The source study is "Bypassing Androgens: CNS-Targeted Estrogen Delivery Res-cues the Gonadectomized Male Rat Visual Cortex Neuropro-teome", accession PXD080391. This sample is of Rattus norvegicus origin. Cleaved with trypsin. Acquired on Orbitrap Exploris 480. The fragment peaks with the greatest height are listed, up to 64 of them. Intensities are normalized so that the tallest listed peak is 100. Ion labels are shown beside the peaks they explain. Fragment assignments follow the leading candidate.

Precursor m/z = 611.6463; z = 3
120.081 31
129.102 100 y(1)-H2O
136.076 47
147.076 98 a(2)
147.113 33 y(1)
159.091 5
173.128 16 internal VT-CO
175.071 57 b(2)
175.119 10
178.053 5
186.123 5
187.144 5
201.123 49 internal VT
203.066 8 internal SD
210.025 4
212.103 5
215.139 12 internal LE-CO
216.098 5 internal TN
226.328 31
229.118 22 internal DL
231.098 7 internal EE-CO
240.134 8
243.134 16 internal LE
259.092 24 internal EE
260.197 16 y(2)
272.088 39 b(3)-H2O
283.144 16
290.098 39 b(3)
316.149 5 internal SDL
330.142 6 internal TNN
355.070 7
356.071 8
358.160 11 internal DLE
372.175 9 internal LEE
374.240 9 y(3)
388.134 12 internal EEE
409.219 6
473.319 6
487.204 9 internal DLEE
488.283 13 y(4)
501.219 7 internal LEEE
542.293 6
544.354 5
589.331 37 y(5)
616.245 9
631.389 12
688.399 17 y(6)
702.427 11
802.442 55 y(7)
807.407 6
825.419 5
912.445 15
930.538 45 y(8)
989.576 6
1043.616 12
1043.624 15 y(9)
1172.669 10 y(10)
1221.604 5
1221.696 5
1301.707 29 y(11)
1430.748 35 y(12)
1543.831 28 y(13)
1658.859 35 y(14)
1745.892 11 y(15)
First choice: SSDLEEELKNVTNNLK, high, 99%
Elemental formula: C76H129N21O31 | Calculated monoisotopic mass: 1831.9163 Da | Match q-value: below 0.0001 | From protein: Tropomyosin alpha-4 chain (Tpm4, P09495) | Protein's organism: Rattus norvegicus | Residues whose order the peaks leave open: none